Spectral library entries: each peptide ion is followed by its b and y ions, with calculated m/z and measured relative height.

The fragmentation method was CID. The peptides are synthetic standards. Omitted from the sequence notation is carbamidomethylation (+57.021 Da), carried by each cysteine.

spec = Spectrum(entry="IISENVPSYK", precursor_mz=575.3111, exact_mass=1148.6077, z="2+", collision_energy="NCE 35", masses=[227.175,314.207,397.208,443.250,462.227,494.261,518.769,557.293,593.329,656.361,707.372,836.415,923.447,1003.509,1036.531], heights=[15.00,1.00,2.00,1.00,4.00,33.01,2.00,3.00,4.00,12.00,8.00,5.00,100.00,2.00,2.00], ion=["b2","b3","y3","b4","y8++","y4","y9++","b5","y5","b6","y6","y7","y8","b9","y9"])

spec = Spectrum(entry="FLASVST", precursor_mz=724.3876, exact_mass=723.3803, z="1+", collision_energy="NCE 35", masses=[261.160,332.197,393.198,419.229,464.235,518.297,577.319,605.329], heights=[4.94,6.17,6.17,12.35,9.88,100.00,13.57,75.29], ion=["b2","b3","y4","b4","y5","b5","y6","b6"])

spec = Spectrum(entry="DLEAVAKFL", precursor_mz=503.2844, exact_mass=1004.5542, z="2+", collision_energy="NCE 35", masses=[229.118,279.170,358.161,364.203,389.229,407.265,429.198,437.737,478.302,528.266,577.371,599.304,648.408,727.398,777.451,874.467], heights=[20.00,100.00,18.01,4.00,8.00,22.00,32.01,12.00,56.98,54.00,32.01,54.98,38.99,93.02,31.01,77.00], ion=["b2","y2","b3","b7++","y7++","y3","b4","b8++","y4","b5","y5","b6","y6","b7","y7","b8"])

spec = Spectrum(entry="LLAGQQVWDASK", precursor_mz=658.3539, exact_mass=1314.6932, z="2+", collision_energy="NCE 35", masses=[227.175,234.145,298.213,305.182,353.182,355.234,420.209,481.241,483.293,509.751,545.270,601.812,606.288,611.351,705.357,710.420,833.415,896.499,961.474,1011.526,1018.495,1082.563,1089.532,1169.595,1202.616], heights=[18.99,4.00,11.00,11.00,2.00,4.00,25.00,5.00,8.00,3.00,52.00,13.00,56.98,9.00,27.00,18.99,34.01,15.00,17.00,12.00,50.98,7.00,100.00,6.00,3.00], ion=["b2","y2","b3","y3","y6++","b4","y4","y8++","b5","y9++","y10++","y11++","y5","b6","y6","b7","y7","b8","y8","b9","y9","b10","y10","b11","y11"])

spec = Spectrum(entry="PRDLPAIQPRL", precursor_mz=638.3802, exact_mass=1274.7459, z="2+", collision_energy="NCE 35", masses=[254.161,369.188,385.256,446.256,482.272,513.314,572.833,579.325,589.854,626.398,650.362,697.436,763.446,794.488,891.505,907.572,1022.599], heights=[32.15,39.28,14.28,7.14,10.71,10.71,100.00,7.14,21.42,10.71,7.14,7.14,25.00,67.87,57.13,50.00,50.00], ion=["b2","b3","y3","b8++","b4","y4","b10++","b5","y10++","y5","b6","y6","b7","y7","b8","y8","y9"])

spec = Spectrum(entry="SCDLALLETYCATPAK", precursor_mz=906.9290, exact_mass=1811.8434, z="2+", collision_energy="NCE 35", masses=[315.203,363.097,416.250,456.218,476.181,487.287,520.740,547.218,577.282,633.824,647.318,660.302,669.342,725.884,773.386,783.398,810.381,863.413,1003.477,1040.472,1153.556,1166.540,1266.640,1326.570,1337.677,1397.608,1450.761,1498.655,1565.788,1595.708,1666.745], heights=[40.97,9.64,34.94,4.82,10.85,10.85,3.61,13.26,7.23,4.82,53.03,42.16,10.85,7.23,62.65,9.64,51.81,48.19,30.13,100.00,71.09,16.87,33.74,10.85,19.27,34.94,2.41,56.64,3.61,27.71,22.89], ion=["y3","b3","y4","y8++","b4","y5","y9++","b5","y10++","y11++","y6","b6","y12++","y13++","b7","y14++","y7","y15++","b9","y9","y10","b10","y11","b11","y12","b12","y13","b13","y14","b14","b15"])

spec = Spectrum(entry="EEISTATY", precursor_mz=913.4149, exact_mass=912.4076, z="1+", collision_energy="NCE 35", masses=[259.092,283.129,354.166,372.177,455.214,459.209,542.246,560.256,631.293,655.330,732.341], heights=[2.70,4.05,22.97,14.87,13.51,4.05,47.29,13.51,100.00,20.28,86.47], ion=["b2","y2","y3","b3","y4","b4","y5","b5","b6","y6","b7"])

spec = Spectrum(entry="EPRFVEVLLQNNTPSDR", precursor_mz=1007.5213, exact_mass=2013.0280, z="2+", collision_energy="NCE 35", masses=[629.341,819.436,894.474,943.000,1256.659,1839.924], heights=[1.00,3.00,4.00,100.00,3.00,2.00], ion=["b5","b14++","y15++","y16++","y11","b16"])

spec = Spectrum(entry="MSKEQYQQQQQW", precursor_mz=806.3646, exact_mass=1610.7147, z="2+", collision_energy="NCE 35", masses=[333.156,347.175,448.203,461.214,476.217,576.261,589.273,604.276,640.290,704.320,717.331,740.844,767.339,845.390,895.398,1008.453,1023.456,1136.512,1151.515,1279.574,1393.650], heights=[55.57,7.41,4.94,25.93,14.82,9.88,19.75,35.79,11.11,100.00,25.93,18.52,58.01,18.52,37.04,12.35,24.69,8.64,19.75,30.86,2.47], ion=["y2","b3","b7++","y3","b4","b9++","y4","b5","b10++","b11++","y5","y11++","b6","y6","b7","y7","b8","y8","b9","b10","y10"])

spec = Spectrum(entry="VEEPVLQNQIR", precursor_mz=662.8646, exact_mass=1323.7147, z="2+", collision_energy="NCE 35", masses=[229.118,288.203,358.161,386.227,416.262,435.761,455.214,484.288,530.305,548.809,554.282,613.330,658.363,771.447,795.425,870.516,909.468,967.568,1037.526,1096.611,1150.610], heights=[17.00,7.00,21.00,3.00,6.00,2.00,2.00,100.00,35.01,54.00,15.00,4.00,5.00,38.99,14.00,5.00,2.00,97.02,4.00,15.00,7.00], ion=["b2","y2","b3","y6++","y3","y7++","b4","y8++","y4","y9++","b5","y10++","y5","y6","b7","y7","b8","y8","b9","y9","b10"])